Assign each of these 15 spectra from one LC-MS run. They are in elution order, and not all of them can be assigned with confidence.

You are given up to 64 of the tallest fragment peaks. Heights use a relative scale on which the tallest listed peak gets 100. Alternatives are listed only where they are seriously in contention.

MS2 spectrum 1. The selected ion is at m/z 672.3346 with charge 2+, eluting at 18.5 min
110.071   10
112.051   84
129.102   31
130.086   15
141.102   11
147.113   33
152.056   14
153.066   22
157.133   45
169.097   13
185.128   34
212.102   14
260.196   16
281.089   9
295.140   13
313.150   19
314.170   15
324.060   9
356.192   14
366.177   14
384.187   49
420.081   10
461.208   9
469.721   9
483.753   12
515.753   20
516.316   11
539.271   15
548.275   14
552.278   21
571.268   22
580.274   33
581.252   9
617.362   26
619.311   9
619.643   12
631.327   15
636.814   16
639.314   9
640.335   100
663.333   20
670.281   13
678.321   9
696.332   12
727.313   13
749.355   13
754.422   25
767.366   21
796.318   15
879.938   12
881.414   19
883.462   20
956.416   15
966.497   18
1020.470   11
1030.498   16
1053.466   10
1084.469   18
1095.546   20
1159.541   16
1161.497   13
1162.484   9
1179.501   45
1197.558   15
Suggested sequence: ALEM[Oxidation]EHTQQLK
How sure: confident
Calculated monoisotopic mass: 1342.6551 Da
Intensity explained: 53%
Source protein: Dysbindin (Dtnbp1, Q91WZ8)
Precursor neutral mass: 1342.655 Da
Peaks accounted for:
H immonium 110.071
y1-18 129.102
y1-17 130.086
y1 147.113
a2 157.133
b2 185.128
y2 260.196
b3 314.170
b4 461.208
y8-64^2 483.753
y8^2 515.753
y4 516.316
y9-64^2 548.275
y9-18^2 571.268
y9^2 580.274
y5 617.362
y10^2 636.814
p-64^2 640.335
p-18^2 663.333
b6 727.313
y6 754.422
y7 883.462
b8 956.416
y8-64 966.497
b9-64 1020.470
y8 1030.498
b9 1084.469
y9-64 1095.546
y9 1159.541
b10 1197.558

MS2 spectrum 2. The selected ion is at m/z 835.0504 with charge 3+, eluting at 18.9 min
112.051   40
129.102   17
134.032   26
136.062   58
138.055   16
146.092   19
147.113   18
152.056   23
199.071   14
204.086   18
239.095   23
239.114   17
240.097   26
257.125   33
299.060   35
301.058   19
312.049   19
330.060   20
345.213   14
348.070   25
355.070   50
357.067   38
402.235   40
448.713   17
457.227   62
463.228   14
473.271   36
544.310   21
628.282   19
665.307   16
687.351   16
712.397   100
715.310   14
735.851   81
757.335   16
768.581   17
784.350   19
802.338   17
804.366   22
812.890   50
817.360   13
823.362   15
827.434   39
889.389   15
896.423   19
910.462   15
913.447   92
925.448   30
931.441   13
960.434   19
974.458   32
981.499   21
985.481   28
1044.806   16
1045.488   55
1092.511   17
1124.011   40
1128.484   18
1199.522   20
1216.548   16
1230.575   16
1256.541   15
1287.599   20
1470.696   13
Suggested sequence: QQPPHGGGTGGGGGAGGQAM[Oxidation]DPAAAGPTK
How sure: probable
Calculated monoisotopic mass: 2502.1306 Da
Intensity explained: 35%
Source protein: Forkhead box protein F1 (Foxf1, Q61080)
Precursor neutral mass: 2502.129 Da
Peaks accounted for:
y1-18 129.102
y1 147.113
b2-18 239.114
b2-17 240.097
b2 257.125
y3 345.213
y4 402.235
y5 473.271
y6 544.310
b6-17 628.282
y8 712.397
y9 827.434
y10-64 910.462
y11-64 981.499
y11 1045.488
y27^2 1124.011
b27^2 1128.484
b15-17 1199.522
b15 1216.548
y13 1230.575
b16-17 1256.541
y14 1287.599

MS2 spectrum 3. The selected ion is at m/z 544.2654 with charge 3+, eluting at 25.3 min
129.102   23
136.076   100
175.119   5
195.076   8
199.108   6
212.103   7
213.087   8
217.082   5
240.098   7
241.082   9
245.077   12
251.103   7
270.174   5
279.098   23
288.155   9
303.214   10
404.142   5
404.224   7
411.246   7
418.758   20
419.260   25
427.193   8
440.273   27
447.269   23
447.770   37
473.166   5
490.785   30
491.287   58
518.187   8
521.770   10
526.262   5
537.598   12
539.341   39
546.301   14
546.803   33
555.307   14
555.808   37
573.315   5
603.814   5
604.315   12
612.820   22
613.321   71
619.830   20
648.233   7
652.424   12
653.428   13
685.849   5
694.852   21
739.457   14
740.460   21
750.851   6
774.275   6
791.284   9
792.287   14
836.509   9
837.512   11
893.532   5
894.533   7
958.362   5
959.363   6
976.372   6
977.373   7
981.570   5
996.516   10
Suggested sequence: unknown
Precursor neutral mass: 1629.774 Da

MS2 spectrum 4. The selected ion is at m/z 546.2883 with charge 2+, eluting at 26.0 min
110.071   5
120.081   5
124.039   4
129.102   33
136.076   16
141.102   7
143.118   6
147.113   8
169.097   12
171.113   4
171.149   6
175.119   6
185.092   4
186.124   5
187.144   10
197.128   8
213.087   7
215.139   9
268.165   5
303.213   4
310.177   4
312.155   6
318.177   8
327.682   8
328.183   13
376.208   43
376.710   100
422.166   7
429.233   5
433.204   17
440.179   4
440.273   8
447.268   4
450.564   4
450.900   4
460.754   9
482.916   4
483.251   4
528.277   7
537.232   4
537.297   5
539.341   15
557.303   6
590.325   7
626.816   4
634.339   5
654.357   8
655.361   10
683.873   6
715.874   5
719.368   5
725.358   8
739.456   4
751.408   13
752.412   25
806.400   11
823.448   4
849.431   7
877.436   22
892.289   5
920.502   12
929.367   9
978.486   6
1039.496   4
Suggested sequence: LTASESSLQR
How sure: probable
Calculated monoisotopic mass: 1090.5619 Da
Intensity explained: 14%
Source protein: Early endosome antigen 1 (Eea1, Q8BL66)
Precursor neutral mass: 1090.562 Da
Peaks accounted for:
y1 175.119
a2 187.144
b2-18 197.128
b2 215.139
b3-18 268.165
y5 590.325
y6 719.368
y7 806.400
y8 877.436
y9 978.486

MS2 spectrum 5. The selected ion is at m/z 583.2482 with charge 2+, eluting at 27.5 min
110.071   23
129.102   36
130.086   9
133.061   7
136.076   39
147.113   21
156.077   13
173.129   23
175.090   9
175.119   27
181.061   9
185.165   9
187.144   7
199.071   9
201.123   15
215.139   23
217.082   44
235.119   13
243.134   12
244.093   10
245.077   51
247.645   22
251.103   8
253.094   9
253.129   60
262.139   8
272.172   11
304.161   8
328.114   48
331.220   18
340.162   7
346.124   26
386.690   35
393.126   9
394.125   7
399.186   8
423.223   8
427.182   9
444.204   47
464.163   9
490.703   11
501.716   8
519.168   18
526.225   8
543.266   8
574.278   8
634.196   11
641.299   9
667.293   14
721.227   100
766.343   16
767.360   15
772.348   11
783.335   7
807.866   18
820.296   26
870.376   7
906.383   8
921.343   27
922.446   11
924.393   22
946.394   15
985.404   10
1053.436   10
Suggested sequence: unassigned
Precursor neutral mass: 1164.482 Da

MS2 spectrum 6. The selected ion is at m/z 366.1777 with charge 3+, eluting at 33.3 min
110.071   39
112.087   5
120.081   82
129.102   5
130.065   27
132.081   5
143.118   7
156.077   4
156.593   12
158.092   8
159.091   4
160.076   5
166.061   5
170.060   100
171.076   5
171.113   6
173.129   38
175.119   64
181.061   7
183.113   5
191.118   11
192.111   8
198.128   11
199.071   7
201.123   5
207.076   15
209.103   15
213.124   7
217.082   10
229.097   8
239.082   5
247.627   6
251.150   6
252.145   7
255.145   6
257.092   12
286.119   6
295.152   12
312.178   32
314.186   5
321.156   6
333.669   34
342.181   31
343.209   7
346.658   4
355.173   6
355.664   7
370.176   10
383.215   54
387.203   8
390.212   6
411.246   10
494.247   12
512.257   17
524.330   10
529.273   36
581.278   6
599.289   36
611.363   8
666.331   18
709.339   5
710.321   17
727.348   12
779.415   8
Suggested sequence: [Acetyl]-MEKDPAAHR
How sure: unlikely
Precursor neutral mass: 1095.511 Da
Peaks accounted for:
H immonium 110.071
R-17 immonium 112.087
y2^2 156.593
y1-17 158.092
y1 175.119
y3^2 192.111
y2-17 295.152
y2 312.178
y6^2 333.669
y3 383.215
y6 666.331

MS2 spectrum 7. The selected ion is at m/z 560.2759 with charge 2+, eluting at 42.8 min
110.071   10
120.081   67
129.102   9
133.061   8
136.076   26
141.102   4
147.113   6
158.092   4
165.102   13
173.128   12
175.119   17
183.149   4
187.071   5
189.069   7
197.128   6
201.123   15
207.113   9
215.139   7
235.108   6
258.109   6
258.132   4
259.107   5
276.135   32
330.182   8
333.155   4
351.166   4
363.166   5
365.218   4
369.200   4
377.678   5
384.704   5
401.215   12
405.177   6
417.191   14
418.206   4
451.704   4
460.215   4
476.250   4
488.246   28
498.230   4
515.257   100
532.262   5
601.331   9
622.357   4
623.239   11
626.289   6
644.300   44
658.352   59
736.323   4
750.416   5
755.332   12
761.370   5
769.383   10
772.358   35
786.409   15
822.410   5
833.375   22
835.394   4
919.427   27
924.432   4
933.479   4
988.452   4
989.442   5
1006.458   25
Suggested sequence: LSFQEPGGER
How sure: probable
Calculated monoisotopic mass: 1118.5356 Da
Intensity explained: 57%
Precursor neutral mass: 1118.537 Da
Peaks accounted for:
F immonium 120.081
y1-17 158.092
a2 173.128
y1 175.119
internal GE 187.071
b2 201.123
internal SF-28 207.113
internal SF 235.108
internal QE 258.109
y5^2 258.132
internal FQ 276.135
b3-18 330.182
internal SFQ 363.166
y7-18^2 377.678
internal FQE 405.177
y4 418.206
y8-17^2 451.704
y8^2 460.215
b4 476.250
y5-17 498.230
y5 515.257
y6-18 626.289
y6 644.300
y7-17 755.332
y7 772.358
y8 919.427
y9-18 988.452
y9 1006.458

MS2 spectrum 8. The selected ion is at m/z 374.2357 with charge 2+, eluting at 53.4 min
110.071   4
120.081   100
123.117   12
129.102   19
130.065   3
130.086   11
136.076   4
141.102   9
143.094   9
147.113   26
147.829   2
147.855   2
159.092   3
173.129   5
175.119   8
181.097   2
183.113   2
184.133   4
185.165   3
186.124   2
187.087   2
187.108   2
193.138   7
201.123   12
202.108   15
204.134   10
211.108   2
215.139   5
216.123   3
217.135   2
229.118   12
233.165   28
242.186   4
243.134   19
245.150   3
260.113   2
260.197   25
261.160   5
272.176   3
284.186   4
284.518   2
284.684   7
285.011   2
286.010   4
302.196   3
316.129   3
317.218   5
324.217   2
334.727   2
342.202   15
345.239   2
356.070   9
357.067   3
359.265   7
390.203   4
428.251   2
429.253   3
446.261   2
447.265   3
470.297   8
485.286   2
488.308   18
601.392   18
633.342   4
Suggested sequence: no peptide assigned
Precursor neutral mass: 746.457 Da

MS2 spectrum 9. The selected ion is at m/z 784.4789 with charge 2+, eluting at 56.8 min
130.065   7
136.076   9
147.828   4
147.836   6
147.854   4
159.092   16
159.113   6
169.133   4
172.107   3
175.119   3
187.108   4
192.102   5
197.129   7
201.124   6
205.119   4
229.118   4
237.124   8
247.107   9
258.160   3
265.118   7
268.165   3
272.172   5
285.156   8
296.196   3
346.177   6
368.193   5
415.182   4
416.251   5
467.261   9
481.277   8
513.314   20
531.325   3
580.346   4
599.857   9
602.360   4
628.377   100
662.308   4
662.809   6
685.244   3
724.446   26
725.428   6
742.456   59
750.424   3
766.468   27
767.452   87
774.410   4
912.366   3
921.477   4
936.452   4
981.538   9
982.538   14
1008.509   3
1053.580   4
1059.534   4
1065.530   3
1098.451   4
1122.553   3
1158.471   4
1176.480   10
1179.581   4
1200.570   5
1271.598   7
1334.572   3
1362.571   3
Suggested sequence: unknown
Precursor neutral mass: 1566.943 Da
Some peaks fit a peptide that may have been co-isolated: SVGGSGGGSFGDNLVTR (2+, m/z 783.88): y1 175.119, b2 187.108, y5 602.360, y7 774.410, y8 921.477, y9 1008.509, y10 1065.530, y11 1122.553, y12 1179.581

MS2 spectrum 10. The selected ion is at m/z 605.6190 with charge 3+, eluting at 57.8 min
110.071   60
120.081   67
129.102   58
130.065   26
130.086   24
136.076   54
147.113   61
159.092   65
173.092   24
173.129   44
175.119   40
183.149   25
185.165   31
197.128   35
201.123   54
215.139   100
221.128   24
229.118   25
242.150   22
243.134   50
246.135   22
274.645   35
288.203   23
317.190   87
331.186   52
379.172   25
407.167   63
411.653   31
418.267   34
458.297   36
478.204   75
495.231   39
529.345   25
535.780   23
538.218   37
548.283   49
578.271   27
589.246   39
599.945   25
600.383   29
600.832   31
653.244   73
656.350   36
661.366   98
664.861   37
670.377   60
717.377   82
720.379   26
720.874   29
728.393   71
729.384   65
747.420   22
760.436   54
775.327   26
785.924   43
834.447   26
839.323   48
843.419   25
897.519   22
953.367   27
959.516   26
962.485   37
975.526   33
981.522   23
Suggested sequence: unknown
Precursor neutral mass: 1813.835 Da
Some peaks fit a peptide that may have been co-isolated: EVFSM[Oxidation]AGVVVR (2+, m/z 605.32): y1 175.119, b2 229.118, y5 529.345, y6 600.383, y7 747.420, y8 834.447, y9 981.522

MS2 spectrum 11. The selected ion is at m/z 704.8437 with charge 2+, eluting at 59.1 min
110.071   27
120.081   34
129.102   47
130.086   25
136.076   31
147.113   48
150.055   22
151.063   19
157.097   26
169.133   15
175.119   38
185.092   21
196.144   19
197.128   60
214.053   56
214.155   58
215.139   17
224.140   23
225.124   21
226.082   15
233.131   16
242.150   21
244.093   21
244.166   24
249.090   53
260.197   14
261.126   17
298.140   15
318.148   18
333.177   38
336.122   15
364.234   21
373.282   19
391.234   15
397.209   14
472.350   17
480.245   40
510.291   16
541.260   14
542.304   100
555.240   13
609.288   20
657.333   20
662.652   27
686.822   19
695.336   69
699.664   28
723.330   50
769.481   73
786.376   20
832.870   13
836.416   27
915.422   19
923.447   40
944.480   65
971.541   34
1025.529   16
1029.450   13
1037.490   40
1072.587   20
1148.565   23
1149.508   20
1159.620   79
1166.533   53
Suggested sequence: unidentified
Precursor neutral mass: 1407.673 Da
Some peaks fit a peptide that may have been co-isolated: QLENSLNEFGEK (2+, m/z 704.34): y1 147.113, b2 242.150, y3 333.177, y4 480.245, y5 609.288, y6 723.330, y7 836.416, y8 923.447, y9 1037.490, y10 1166.533

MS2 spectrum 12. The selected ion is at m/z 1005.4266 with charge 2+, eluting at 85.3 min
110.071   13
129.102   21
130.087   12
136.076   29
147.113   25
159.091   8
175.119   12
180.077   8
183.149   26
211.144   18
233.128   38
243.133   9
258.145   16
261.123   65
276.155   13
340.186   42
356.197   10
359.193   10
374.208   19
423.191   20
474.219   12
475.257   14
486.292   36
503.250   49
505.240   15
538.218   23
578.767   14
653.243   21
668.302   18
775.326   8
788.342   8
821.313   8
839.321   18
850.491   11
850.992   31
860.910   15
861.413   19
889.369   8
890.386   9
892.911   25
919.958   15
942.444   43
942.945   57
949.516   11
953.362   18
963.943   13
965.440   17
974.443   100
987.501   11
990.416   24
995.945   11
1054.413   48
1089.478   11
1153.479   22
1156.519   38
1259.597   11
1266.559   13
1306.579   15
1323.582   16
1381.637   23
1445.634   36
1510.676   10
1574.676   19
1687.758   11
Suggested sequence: unassigned
Precursor neutral mass: 2008.839 Da

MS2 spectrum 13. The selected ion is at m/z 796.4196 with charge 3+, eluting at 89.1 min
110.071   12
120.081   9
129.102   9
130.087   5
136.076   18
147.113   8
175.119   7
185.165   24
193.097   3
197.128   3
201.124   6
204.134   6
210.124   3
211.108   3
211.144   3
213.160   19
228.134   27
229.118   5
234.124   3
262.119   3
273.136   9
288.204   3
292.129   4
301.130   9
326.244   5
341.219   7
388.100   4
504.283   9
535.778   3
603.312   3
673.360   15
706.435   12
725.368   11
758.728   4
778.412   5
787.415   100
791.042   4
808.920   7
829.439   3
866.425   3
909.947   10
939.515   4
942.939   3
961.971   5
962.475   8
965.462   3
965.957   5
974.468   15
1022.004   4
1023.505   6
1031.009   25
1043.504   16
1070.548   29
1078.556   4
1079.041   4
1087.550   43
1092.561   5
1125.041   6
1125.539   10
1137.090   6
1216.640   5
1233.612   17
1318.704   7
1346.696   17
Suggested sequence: no peptide assigned
Precursor neutral mass: 2386.237 Da

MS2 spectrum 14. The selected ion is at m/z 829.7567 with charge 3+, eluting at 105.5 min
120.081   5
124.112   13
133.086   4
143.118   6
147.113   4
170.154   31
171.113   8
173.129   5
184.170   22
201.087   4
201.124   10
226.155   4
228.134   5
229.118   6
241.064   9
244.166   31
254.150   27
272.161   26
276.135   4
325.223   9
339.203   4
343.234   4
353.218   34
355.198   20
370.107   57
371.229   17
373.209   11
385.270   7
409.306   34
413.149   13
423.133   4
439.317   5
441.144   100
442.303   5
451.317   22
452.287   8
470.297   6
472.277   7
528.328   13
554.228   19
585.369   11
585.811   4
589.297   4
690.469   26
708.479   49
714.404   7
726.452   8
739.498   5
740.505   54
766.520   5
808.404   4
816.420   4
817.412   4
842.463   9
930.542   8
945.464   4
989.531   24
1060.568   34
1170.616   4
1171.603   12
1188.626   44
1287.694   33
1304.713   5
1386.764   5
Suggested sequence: DLVAQTSQPDQPNYGFPLDLLR
How sure: possible
Precursor neutral mass: 2486.248 Da
Peaks accounted for:
F immonium 120.081
a2 201.124
b2 229.118
y6 726.452
y8 930.542
y11-17 1287.694
y11 1304.713
Probably mixed in: GLTVVQAFQELVEPK (2+, m/z 829.46): y1 147.113, b2 171.113, y2 244.166, b3 272.161, b4 371.229, y3 373.209, b5 470.297, y4 472.277, y6 714.404, y7 842.463, y8 989.531, y9 1060.568, y10 1188.626, y12 1386.764

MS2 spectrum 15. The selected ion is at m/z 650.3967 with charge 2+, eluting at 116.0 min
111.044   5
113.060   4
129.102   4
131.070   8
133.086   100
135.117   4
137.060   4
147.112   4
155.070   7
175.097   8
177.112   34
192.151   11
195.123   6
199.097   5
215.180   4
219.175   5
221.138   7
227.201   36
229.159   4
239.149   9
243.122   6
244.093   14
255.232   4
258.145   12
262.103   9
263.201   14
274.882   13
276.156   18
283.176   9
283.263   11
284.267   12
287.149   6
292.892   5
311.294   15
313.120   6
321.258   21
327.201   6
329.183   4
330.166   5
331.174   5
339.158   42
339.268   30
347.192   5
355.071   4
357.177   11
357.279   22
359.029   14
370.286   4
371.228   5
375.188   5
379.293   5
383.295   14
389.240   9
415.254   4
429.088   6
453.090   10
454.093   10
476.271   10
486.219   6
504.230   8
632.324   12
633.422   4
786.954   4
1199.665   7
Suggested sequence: unassigned
Precursor neutral mass: 1298.779 Da

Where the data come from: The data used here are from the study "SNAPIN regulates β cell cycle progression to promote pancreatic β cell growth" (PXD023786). Material from Mus musculus was analysed. Anti-Flag immunoprecipitation eluates from Min6 cells were reduced with DTT, alkylated with iodoacetamide, digested with trypsin on 10 kDa filters (FASP), desalted on StageTips, and analysed by shotgun LC-MS/MS on an Orbitrap Fusion Lumos. Recorded for this sample: strain: Min6; material: pancreatic beta cell line cells; treatment: anti-Flag pull-down; extract: Flag immunoprecipitation eluate. Digestion: trypsin. Precursors were fragmented using HCD; instrument: Orbitrap Fusion Lumos.